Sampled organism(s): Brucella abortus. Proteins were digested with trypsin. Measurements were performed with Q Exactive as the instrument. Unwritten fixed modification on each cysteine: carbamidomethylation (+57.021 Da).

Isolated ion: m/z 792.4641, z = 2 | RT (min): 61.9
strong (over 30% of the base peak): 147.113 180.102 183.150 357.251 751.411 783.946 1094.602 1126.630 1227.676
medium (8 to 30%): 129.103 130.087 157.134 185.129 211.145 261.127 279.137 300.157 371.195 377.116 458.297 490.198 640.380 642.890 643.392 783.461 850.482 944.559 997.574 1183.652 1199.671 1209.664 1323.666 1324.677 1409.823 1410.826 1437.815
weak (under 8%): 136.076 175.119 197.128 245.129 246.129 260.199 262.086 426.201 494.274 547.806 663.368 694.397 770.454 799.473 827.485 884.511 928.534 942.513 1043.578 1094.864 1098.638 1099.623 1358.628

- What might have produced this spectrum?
  AIDALRPFLETPIK
Reliability: 0.99
Lower-ranked matches: n/a

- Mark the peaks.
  {"y1-H2O": 129.10, "y1-NH3": 130.09, "y1": 147.11, "a2": 157.13, "int PI-CO": 183.15, "b2": 185.13, "int PI": 211.15, "int PF": 245.13, "y2": 260.20, "b3": 300.16, "y3": 357.25, "b4": 371.20, "y4": 458.30, "b6": 640.38, "y11++": 642.89, "y11++ isotope": 643.39, "prec-H2O++": 783.46, "prec-NH3++": 783.95, "b8": 884.51, "y8": 944.56, "a10": 1098.64, "b10": 1126.63, "b11-H2O": 1209.66, "b11": 1227.68, "a13": 1409.82, "a13 isotope": 1410.83, "b13": 1437.82}
Probable second peptide in the scan: IM(+15.99)NDPFVGSLTFAR [z=2] - y1 175.12, b2 261.13, b4 490.20, y4 494.27, y7 751.41, y8 850.48, y10 1094.60, y12 1323.67